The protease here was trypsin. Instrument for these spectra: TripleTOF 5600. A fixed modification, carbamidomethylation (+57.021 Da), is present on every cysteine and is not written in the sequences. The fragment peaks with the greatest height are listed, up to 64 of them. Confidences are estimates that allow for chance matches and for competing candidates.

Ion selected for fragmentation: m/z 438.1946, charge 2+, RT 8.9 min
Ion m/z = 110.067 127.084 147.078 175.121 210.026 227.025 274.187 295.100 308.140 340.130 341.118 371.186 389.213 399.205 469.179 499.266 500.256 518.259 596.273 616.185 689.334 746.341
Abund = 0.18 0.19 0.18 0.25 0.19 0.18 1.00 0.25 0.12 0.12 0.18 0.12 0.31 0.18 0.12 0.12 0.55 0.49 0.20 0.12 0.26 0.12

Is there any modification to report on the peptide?
No.

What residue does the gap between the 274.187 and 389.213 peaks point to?
The observed gap, 115.026, agrees with the residue mass of aspartate (D), 115.027.

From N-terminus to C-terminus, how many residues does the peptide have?
The peptide is 8 residues long.

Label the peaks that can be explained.
y(1) +R: 175.121
y(2) +V: 274.187
y(3) +D: 389.213
y(4) +E: 518.259
y(6) +GN: 689.334
y(7) +G: 746.341
y(4)-H2O: 500.256
y(5)-NH3^2: 308.140
b(4)-H2O: 340.130
b(4)-NH3: 341.118
b(5)-H2O: 469.179

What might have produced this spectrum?
1. EGGNEDVR	firm, 99%